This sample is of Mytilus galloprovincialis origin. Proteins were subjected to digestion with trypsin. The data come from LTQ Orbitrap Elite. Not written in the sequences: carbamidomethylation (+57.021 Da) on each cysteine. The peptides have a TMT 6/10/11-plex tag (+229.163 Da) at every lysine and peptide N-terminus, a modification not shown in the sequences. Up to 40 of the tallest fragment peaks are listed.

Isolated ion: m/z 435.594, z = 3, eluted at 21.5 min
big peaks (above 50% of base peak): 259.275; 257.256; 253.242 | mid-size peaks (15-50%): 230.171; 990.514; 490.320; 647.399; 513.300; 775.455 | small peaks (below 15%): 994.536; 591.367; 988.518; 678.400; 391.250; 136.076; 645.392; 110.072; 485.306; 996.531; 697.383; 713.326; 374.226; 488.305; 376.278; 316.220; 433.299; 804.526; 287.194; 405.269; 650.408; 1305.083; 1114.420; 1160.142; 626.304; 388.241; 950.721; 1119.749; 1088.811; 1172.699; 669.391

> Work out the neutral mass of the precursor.
The neutral mass is 1303.760 Da, from (m/z − 1.00728) × 3.

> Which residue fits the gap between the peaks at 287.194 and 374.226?
gap=87.032; residue=serine (S); residue mass=87.032

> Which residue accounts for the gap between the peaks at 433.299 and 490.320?
A residue mass of 57.021, that of glycine (G), matches the observed gap of 57.021.

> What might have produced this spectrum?
  GSRPSTGGK (confidence 99%)

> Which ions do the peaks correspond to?
ion	m/z
y1	376.278
y2	433.299
y3	490.320
y4	591.367
y5	678.400
y6	775.455
b1	287.194
b2	374.226
b3-NH3	513.300
b5-NH3	697.383
cleaved tag	230.171